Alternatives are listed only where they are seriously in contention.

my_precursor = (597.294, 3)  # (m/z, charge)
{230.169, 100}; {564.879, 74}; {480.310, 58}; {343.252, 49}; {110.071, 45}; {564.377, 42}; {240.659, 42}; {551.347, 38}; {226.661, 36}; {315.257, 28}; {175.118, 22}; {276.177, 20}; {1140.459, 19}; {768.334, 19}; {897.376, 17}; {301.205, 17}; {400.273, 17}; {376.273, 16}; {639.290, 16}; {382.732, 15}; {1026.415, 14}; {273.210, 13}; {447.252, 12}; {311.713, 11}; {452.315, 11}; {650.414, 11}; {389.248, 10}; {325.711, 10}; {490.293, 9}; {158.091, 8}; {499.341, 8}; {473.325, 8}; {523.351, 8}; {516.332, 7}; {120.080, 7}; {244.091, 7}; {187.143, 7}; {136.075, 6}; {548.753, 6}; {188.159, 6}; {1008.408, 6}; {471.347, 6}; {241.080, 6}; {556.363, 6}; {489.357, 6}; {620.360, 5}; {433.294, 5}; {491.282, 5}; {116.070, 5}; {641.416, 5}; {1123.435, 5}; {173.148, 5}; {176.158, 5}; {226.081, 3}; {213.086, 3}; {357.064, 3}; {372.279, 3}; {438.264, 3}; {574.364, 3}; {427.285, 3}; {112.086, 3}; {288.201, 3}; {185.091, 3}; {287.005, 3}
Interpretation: [TMT6plex]-LHAVNEEEC[Methylthio]TTLR
Assignment confidence: firm, 99%
Modified residues: a TMT 6/10/11-plex tag on the N-terminus and methylthio (MMTS) blocking on C9; Monoisotopic mass: 1788.8701 Da; Matched intensity: 62%; Bonds covered: 12 of 12; Order taken from the database: none
Fragment matches: 110.071 (imm. H), 112.086 (imm. R-NH3), 158.091 (y1-NH3), 175.118 (y1), 226.081 (int(NE-H2O)), 230.169 (tag ion), 240.659 (b2++), 244.091 (int(NE)), 276.177 (b3++), 288.201 (y2), 315.257 (a1), 325.711 (b4++), 343.252 (b1), 382.732 (b5++), 389.248 (y3), 447.252 (b6++), 452.315 (a2), 480.310 (b2), 490.293 (y4), 523.351 (a3), 551.347 (b3), 639.290 (y5), 650.414 (b4), 768.334 (y6), 897.376 (y7), 1008.408 (y8-H2O), 1026.415 (y8), 1123.435 (y9-NH3), 1140.459 (y9)

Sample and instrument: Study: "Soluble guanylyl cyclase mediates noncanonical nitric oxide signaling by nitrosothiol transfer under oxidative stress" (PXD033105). Species in the dataset: Mus musculus and Rattus norvegicus. Proteins digested with trypsin, TMT 10-plex labelled, pooled, high-pH RP fractionated; biotinylated (formerly S-nitrosated) peptides enriched by avidin affinity; nano-LC C18 on Orbitrap, data-dependent CID MS/MS. The protease used was trypsin. Spectra from Q Exactive HF.